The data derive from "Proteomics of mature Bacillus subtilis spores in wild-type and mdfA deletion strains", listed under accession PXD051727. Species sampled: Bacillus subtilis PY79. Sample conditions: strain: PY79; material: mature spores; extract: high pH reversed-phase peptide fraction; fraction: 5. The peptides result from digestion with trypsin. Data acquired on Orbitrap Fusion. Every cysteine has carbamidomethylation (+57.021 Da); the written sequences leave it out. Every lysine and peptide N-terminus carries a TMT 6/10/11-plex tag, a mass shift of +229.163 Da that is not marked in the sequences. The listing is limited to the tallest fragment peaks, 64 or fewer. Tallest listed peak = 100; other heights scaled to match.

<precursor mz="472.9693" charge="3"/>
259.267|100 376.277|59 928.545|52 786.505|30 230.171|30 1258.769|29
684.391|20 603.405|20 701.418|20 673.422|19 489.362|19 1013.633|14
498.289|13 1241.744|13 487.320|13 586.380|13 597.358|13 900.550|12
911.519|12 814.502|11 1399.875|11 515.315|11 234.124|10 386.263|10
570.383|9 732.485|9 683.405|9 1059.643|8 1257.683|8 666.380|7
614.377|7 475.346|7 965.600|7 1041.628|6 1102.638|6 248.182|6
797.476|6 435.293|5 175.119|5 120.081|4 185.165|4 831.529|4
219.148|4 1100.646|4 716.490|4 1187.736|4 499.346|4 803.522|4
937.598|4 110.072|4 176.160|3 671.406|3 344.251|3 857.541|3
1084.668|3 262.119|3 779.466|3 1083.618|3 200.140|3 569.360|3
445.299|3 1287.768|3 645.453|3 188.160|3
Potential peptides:
#1 REVSLNIK	0.99
Modified residues: only the fixed ones; Monoisotopic mass: 1415.8866 Da; Intensity explained: 53%; Bonds covered: 6 of 7; Protein: Small ribosomal subunit protein uS13 (rpsM, P20282); Residues: 71-78; Taxon: Bacillus subtilis; Neutral mass: 1415.886 Da; Order not fixed by the main ion series: R1-E2
Explained peaks: 376.277: y1+, 489.362: y2+, 603.405: y3+, 716.490: y4+, 803.522: y5+, 515.315: b2+, 701.418: b4+, 814.502: b5+, 928.545: b6+, 1041.628: b7+, 498.289: b2-NH3+, 597.358: b3-NH3+, 683.405: b4-H2O+, 684.391: b4-NH3+, 797.476: b5-NH3+, 911.519: b6-NH3+, 487.320: a2+, 673.422: a4+, 786.505: a5+, 900.550: a6+, 1013.633: a7+, 230.171: intact tag